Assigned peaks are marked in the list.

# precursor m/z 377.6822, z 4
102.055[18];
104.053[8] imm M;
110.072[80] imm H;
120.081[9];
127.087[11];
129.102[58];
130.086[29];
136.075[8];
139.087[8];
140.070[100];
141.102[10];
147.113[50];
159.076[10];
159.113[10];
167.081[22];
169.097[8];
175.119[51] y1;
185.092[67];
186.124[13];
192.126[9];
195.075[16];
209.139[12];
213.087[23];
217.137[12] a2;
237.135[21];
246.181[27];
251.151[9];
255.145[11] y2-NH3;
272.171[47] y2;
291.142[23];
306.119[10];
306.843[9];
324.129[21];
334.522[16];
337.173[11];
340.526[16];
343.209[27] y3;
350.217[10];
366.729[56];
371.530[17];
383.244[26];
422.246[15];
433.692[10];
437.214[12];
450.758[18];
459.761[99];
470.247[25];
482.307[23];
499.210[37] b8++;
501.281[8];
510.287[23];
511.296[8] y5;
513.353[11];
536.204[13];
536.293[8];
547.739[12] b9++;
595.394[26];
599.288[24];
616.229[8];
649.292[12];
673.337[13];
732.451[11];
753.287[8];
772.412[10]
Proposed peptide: MLHDNRDDPAAPR (probable, 90%)
Mods: none
Elemental formula: C61H98N22O21S
Monoisotopic mass: 1506.6998 Da
Matched intensity: 20%
Protein match: PDZ and LIM domain protein 3 (Pdlim3, O70209)
Position in protein: 188-200
Precursor neutral mass: 1506.700 Da
Residues the ladder does not order: M1-D8

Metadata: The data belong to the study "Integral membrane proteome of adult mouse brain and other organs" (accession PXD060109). This one is from Mus musculus. Recorded for this sample: genotype: wild type; material: bladder; extract: integral membrane fraction (carbonate-extracted); time: adult. Enzyme: trypsin.